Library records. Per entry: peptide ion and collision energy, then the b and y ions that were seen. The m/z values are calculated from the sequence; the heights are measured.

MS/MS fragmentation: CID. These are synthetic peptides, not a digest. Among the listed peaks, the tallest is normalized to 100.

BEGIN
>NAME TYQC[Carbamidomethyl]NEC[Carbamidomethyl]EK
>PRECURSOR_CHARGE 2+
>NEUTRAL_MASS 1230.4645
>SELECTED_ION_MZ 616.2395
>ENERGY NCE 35
M/Z	relative abundance	assignment
484.184	100	y7(2+)
967.361	73	y7
839.302	59	y6
436.186	21	y3
679.272	20	y5
265.118	20	b2
565.229	16	y4
565.716	16	y8(2+)
553.208	13	b4
393.177	13	b3
667.250	11	b5
1085.366	7	b8
796.293	5	b6
420.155	5	y6(2+)
276.155	5	y2
956.324	2	b7
340.139	1	y5(2+)
283.118	1	y4(2+)
END

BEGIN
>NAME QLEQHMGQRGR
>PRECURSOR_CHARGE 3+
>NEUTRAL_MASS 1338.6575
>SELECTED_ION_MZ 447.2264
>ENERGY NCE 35
M/Z	relative abundance	assignment
549.765	100	y9(2+)
485.243	36	y8(2+)
352.685	26	y6(2+)
421.214	24	y7(2+)
287.164	11	y5(2+)
476.719	8	b8(2+)
606.307	5	y10(2+)
583.280	4	b10(2+)
371.193	4	b3
242.150	3	b2
412.690	1	b7(2+)
175.119	1	y1
516.300	1	y4
554.769	1	b9(2+)
388.242	1	y3
499.251	1	b4
573.322	1	y5
384.179	1	b6(2+)
232.140	1	y2
318.659	1	b5(2+)
636.310	1	b5
704.362	1	y6
194.624	1	y3(2+)
END

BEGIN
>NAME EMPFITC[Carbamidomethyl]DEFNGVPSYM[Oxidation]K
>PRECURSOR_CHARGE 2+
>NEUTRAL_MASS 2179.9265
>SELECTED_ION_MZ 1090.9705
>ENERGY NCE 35
M/Z	relative abundance	assignment
641.296	100	y5
960.929	70	y16(2+)
1540.645	46	b13
1563.645	18	y13
1058.498	10	y9
797.386	8	y7
1462.598	7	y12
911.429	6	y8
740.365	5	y6
618.296	4	b5
1302.567	4	y11
1187.540	4	y10
1270.512	3	b10
912.403	3	y15(2+)
1384.555	3	b11
1676.729	3	y14
457.212	3	y3
1441.576	3	b12
719.343	3	b6
994.401	3	b8
1026.449	2	y17(2+)
879.374	2	b7
544.244	2	y4
1123.443	2	b9
358.143	2	b3
505.212	1	b4
1823.798	1	y15
838.868	1	y14(2+)
1887.793	1	b16
1920.851	1	y16
1637.697	1	b14
1724.729	1	b15
782.326	1	y13(2+)
594.274	1	y10(2+)
731.802	1	y12(2+)
END

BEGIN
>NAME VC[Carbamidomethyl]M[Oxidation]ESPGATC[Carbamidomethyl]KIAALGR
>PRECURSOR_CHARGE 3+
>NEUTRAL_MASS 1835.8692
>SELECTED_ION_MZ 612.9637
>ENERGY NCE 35
M/Z	relative abundance	assignment
789.392	100	y15(2+)
715.875	22	y14(2+)
651.353	18	y13(2+)
600.383	16	y6
260.106	8	b2
869.408	6	y16(2+)
487.299	6	y5
559.311	6	y11(2+)
607.837	4	y12(2+)
728.478	3	y7
416.262	3	y4
495.282	3	y9(2+)
536.184	3	b4
711.315	3	b13(2+)
530.800	2	y10(2+)
444.758	2	y8(2+)
232.140	2	y2
623.216	2	b5
407.142	2	b3
803.375	2	b15(2+)
345.224	2	y3
720.269	1	b6
244.153	1	y5(2+)
675.796	1	b12(2+)
848.328	1	b8
949.375	1	b9
888.508	1	y8
777.291	1	b7
746.833	1	b14(2+)
364.742	1	y7(2+)
989.556	1	y9
1214.667	1	y12
1060.593	1	y10
619.254	1	b11(2+)
1109.406	1	b10
175.119	1	y1
1117.615	1	y11
1237.501	1	b11
173.116	1	y3(2+)
END

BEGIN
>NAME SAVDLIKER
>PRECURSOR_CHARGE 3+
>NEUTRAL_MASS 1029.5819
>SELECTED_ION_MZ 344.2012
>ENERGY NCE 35
M/Z	relative abundance	assignment
436.764	100	y7(2+)
472.282	45	y8(2+)
159.076	28	b2
387.229	19	y6(2+)
329.716	15	y5(2+)
432.257	3	y3
428.742	2	b8(2+)
545.341	1	y4
258.145	1	b3
373.172	1	b4
304.162	1	y2
175.119	1	y1
273.174	1	y4(2+)
658.425	1	y5
216.632	1	y3(2+)
486.256	1	b5
773.452	1	y6
599.340	1	b6
727.435	1	b7
END

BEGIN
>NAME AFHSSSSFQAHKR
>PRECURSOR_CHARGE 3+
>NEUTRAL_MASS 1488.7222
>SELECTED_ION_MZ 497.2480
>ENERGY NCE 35
M/Z	relative abundance	assignment
567.786	100	y10(2+)
636.316	55	y11(2+)
524.270	28	y9(2+)
356.172	19	b3
511.310	14	y4
658.313	14	b12(2+)
440.273	12	y3
443.204	8	b4
175.119	8	y1
594.265	7	b11(2+)
639.369	6	y5
426.188	6	b8(2+)
437.238	5	y7(2+)
393.722	5	y6(2+)
303.214	5	y2
219.113	4	b2
617.268	3	b6
490.217	2	b9(2+)
704.300	2	b7
220.640	2	y3(2+)
530.236	2	b5
256.159	2	y4(2+)
960.501	2	y8
320.188	2	y5(2+)
709.850	1	y12(2+)
786.437	1	y6
851.368	1	b8
873.469	1	y7
979.427	1	b9
1050.464	1	b10
1047.533	1	y9
222.106	1	b4(2+)
265.622	1	b5(2+)
1134.565	1	y10
152.111	1	y2(2+)
END

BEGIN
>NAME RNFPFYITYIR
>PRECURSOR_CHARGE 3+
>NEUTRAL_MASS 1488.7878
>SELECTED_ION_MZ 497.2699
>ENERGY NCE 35
M/Z	relative abundance	assignment
469.748	100	b7(2+)
552.314	68	y4
520.272	66	b8(2+)
451.266	46	y3
488.269	43	y7(2+)
413.206	36	b6(2+)
825.404	33	b6
662.341	32	b5
665.398	29	y5
333.203	23	y5(2+)
414.734	21	y6(2+)
276.661	12	y4(2+)
418.220	10	b3
828.461	9	y6
288.203	9	y2
258.140	9	b4(2+)
331.674	8	b5(2+)
667.351	7	y10(2+)
601.803	7	b9(2+)
658.345	5	b10(2+)
938.488	4	b7
175.119	4	y1
536.795	2	y8(2+)
226.137	1	y3(2+)
271.151	1	b2
610.329	1	y9(2+)
975.530	1	y7
515.273	1	b4
1072.583	1	y8
END

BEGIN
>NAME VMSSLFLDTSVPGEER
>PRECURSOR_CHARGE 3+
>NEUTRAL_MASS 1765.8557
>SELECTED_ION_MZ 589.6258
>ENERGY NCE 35
M/Z	relative abundance	assignment
294.143	100	y5(2+)
768.881	17	y14(2+)
304.162	16	y2
231.116	15	b2
490.226	12	y4
665.333	5	b6
518.264	5	b5
625.307	3	y11(2+)
686.347	3	y6
778.417	3	b7
551.772	3	y10(2+)
175.119	2	y1
343.677	2	y6(2+)
1180.592	2	b11
433.204	2	y3
587.278	2	y5
318.148	2	b3
1081.523	2	b10
387.193	1	y7(2+)
834.401	1	y15(2+)
773.379	1	y7
437.717	1	y8(2+)
725.365	1	y13(2+)
495.230	1	y9(2+)
405.180	1	b4
893.444	1	b8
874.427	1	y8
217.106	1	y3(2+)
989.453	1	y9
994.491	1	b9
END

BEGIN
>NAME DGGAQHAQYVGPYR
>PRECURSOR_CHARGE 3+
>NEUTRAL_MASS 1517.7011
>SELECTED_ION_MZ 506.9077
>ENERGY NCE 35
M/Z	relative abundance	assignment
492.257	100	y4
673.834	32	y12(2+)
435.235	20	y3
591.270	19	b12(2+)
591.325	19	y5
754.388	12	y6
609.804	11	y10(2+)
514.233	11	b10(2+)
928.391	10	b9
542.744	10	b11(2+)
645.323	10	y11(2+)
383.167	9	b8(2+)
765.327	8	b8
296.166	6	y5(2+)
545.775	6	y9(2+)
230.077	5	b3
246.632	4	y4(2+)
301.114	4	b4
377.698	4	y6(2+)
441.727	4	y7(2+)
173.056	3	b2
218.121	2	y3(2+)
637.269	2	b7
338.182	2	y2
702.344	1	y13(2+)
429.173	1	b5
566.232	1	b6
1027.459	1	b10
477.246	1	y8(2+)
283.620	1	b6(2+)
319.138	1	b7(2+)
882.447	1	y7
175.119	1	y1
1084.481	1	b11
953.484	1	y8
1090.543	1	y9
END